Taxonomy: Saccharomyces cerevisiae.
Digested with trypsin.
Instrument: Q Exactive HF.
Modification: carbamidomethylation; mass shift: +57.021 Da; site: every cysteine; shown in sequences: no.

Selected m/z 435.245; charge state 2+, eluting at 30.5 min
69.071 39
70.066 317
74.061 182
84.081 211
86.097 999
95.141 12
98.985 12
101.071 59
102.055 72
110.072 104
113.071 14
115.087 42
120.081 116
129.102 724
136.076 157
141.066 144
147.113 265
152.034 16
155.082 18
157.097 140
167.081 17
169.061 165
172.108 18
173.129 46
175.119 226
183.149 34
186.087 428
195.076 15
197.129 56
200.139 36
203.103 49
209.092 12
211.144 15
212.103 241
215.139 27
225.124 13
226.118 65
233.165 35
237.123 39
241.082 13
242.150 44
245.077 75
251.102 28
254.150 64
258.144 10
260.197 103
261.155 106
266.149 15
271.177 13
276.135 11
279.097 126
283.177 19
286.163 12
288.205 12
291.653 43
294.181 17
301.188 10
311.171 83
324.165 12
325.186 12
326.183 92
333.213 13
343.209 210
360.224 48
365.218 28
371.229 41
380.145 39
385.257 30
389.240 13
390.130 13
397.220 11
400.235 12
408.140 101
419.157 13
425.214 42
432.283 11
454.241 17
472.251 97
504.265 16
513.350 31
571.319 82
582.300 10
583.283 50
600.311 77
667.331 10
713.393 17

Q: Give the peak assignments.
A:
ion	m/z
y1 +R	175.119
y3 +PA	343.209
y4 +E	472.251
y5 +Q	600.311
y6 +I	713.393
b2 +GV	157.097
y3-NH3	326.183
y4-H2O	454.241
y5-H2O	582.300
y5-NH3	583.283
y5-H2O++	291.653
a2	129.102
internal IQ	242.150
Imm-P	70.066
Imm-L/I	86.097
Imm-Q	101.071
Imm-E	102.055

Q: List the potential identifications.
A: GVIQEPAR
Confidence: probable
Runners-up: none in contention

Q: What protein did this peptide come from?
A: DNA replication licensing factor MCM4 (MCM4, P30665), residues 363 to 370.